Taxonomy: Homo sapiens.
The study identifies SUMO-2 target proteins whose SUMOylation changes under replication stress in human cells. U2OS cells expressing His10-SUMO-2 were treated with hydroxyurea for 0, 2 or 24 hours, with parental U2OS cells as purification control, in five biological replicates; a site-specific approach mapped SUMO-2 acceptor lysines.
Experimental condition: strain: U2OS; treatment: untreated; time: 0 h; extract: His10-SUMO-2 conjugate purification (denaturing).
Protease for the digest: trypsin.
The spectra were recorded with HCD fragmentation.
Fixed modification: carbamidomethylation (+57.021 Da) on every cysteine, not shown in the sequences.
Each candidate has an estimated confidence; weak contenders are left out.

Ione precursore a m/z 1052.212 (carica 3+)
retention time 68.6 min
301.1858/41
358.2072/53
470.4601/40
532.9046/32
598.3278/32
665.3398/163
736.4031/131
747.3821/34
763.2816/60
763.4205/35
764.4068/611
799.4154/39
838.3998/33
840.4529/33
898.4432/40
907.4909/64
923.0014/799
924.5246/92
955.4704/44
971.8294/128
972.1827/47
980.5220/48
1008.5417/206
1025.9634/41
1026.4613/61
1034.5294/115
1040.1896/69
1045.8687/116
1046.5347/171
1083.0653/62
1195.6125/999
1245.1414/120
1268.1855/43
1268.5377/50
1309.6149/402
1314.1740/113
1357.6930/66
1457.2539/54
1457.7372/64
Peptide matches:
* LQGAASHVPEGFDPTGPAGLGRPTPGLSQGPGK selected as M+1 [60%]
* something unlisted [40%]
Neutral mass: 3153.614 Da (M+1 peak)
Assigned peaks: y25^2 1195.6125 | y20^2 923.0014 | b8 764.4068 | b13 1309.6149 | b7 665.3398 | y26^2 1245.1414 | precursor-H2O^3 1045.8687 | y4 358.2072 | y21^2 980.5220 | y3 301.1858 | b8-NH3 747.3821 | y9 840.4529